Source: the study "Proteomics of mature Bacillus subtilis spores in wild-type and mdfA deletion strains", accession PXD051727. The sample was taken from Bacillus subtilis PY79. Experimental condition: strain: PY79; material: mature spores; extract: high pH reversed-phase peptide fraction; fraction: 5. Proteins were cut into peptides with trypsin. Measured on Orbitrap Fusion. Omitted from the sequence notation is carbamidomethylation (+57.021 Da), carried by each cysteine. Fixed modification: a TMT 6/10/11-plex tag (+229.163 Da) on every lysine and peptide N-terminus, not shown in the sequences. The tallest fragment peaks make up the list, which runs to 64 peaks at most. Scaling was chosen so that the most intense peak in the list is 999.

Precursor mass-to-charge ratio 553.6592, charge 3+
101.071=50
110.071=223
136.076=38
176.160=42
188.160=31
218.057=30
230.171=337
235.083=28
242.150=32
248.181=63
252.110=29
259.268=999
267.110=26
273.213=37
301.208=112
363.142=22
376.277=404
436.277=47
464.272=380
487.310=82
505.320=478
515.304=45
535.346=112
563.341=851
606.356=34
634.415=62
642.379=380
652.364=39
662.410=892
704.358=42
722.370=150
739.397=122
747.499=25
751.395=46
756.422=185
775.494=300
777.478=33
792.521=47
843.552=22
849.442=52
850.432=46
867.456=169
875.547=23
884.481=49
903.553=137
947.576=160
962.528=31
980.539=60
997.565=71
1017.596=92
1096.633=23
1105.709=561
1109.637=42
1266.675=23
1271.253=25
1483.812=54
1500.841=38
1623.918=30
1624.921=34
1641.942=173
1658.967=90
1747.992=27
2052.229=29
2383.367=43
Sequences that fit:
1) AYVVLQNHEK [very high]
Formula: C70[13C]8H125N17[15N]2O20; Theoretical neutral mass: 1657.9557 Da; Precursor error: +0.0 ppm; Explained intensity: 66%; Backbone bonds with an ion: 9 of 9; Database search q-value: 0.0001; Protein: Uncharacterized acyl--CoA ligase YtcI (ytcI, C0SPB0); Position in protein: 462-471; Neutral mass: 1657.956 Da
Fragment matches: 662.410 [b4], 563.341 [b3], 505.320 [y2], 376.277 [y1], 642.379 [y3], 464.272 [b2], 230.171 [cleaved tag], 775.494 [b5], 110.071 [imm H], 756.422 [y4], 867.456 [y5-NH3], 903.553 [b6], 739.397 [y4-NH3], 535.346 [a3], 301.208 [b1], 1017.596 [b7], 1658.967 [precursor], 487.310 [y2-H2O], 997.565 [y6], 634.415 [a4], 980.539 [y6-NH3], 101.071 [imm Q], 884.481 [y5], 436.277 [a2], 136.076 [imm Y], 273.213 [a1], 242.150 [LQ internal], 252.110 [NH internal], 267.110 [HE internal], 747.499 [a5], 1266.675 [b9-NH3], 1096.633 [y7]